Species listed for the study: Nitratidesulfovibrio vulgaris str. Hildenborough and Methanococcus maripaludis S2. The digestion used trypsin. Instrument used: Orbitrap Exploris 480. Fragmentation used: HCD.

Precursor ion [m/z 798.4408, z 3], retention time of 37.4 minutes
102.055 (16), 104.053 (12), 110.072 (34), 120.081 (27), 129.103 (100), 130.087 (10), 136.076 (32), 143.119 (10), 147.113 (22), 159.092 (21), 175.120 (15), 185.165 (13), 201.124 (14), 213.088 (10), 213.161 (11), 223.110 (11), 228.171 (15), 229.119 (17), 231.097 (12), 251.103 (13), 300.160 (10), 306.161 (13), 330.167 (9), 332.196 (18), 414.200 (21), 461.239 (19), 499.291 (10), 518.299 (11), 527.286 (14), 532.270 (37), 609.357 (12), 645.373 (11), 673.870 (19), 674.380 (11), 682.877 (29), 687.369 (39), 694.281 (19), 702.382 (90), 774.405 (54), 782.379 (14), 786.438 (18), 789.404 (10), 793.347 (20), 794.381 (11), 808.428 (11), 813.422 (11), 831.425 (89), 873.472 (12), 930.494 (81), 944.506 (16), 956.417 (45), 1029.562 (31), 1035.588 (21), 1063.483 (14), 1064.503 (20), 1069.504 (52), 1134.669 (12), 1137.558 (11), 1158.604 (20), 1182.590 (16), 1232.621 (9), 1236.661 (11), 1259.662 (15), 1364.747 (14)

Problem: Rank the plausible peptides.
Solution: VKPVLGTAGPDVTEVVEGLAEGQK 0.99

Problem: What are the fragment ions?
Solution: 147.11 is y1; 332.20 is y3; 461.24 is y4; 532.27 is y5; 702.38 is y7; 831.43 is y8; 930.49 is y9; 1029.56 is y10; 1158.60 is y11; 1259.66 is y12; 228.17 is b2; 1035.59 is b11; 518.30 is b11(2+); 1134.67 is b12; 1364.75 is b14; 682.88 is b14(2+); 129.10 is y1-H2O; 130.09 is y1-NH3; 813.42 is y8-H2O; 609.36 is b13-H2O(2+); 673.87 is b14-H2O(2+); 330.17 is int VTE; 102.06 is immonium E
Probable co-eluting peptide: GGIDAIIYVSEGDMR [z=2] - 175.12 is y1; 306.16 is y2; 414.20 is b5; 527.29 is b6; 694.28 is y6; 956.42 is y8; 1069.50 is y9; 1182.59 is y10